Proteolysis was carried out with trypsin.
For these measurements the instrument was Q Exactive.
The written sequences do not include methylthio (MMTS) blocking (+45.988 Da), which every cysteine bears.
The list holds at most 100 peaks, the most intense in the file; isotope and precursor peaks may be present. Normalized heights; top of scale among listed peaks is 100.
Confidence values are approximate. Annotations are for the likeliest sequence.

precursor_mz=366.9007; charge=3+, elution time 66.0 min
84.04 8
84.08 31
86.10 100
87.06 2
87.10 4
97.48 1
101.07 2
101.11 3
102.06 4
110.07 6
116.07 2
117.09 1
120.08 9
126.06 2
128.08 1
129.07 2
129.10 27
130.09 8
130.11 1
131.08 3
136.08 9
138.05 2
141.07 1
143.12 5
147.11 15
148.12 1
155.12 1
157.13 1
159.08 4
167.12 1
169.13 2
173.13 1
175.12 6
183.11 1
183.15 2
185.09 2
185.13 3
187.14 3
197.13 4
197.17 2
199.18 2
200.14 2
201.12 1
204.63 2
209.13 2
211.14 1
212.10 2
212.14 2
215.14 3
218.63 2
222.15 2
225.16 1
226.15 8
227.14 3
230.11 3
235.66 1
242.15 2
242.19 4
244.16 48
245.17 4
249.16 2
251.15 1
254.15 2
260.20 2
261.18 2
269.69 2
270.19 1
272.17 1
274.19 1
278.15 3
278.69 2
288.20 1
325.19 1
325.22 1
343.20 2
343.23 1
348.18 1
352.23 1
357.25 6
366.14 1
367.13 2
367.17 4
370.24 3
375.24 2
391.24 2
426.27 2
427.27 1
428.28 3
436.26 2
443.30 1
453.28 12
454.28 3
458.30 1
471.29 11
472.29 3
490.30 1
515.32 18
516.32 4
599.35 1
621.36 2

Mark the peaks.
  84.04 imm(Q-NH3)
  84.08 imm(K-NH3)
  86.10 imm(L/I)
  87.10 imm(L/I) iso1
  101.07 imm(Q)
  101.11 a1
  129.10 y1-H2O
  130.09 y1-NH3
  130.11 y1-H2O iso1
  131.08 internal SA-CO
  141.07 internal SA-H2O
  147.11 y1
  148.12 y1 iso1
  157.13 internal AL-CO
  159.08 internal SA
  173.13 internal IS-CO
  183.11 internal IS-H2O
  183.15 internal LP-CO
  185.13 internal AL
  187.14 internal TI-CO
  197.13 internal TI-H2O
  201.12 internal IS
  211.14 internal LP
  212.10 internal QT-H2O
  215.14 internal TI
  225.16 b2-NH3
  226.15 y2-H2O
  227.14 y2-NH3
  230.11 internal QT
  242.15 internal LQ
  242.19 b2
  244.16 y2
  245.17 y2 iso1
  249.16 y5-H2O++
  325.19 internal LQT-H2O
  343.20 internal LQT
  352.23 b3-H2O
  357.25 y3
  370.24 b3
  428.28 y4
  443.30 a4
  453.28 b4-H2O
  471.29 b4
  472.29 b4 iso1
  515.32 y5
  516.32 y5 iso1

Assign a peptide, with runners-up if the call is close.
1. KLQTISALPK, probability 99%

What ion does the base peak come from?
Assignment for m/z 86.10: imm(L/I), i.e. the immonium ion of leucine or isoleucine.

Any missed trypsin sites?
Yes, 1; the enzyme did not cut after K1.

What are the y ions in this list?
y1, y2, y3, y4 and y5.

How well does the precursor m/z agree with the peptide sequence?
m/z calculated: 366.9009. Resulting error: -0.5 ppm.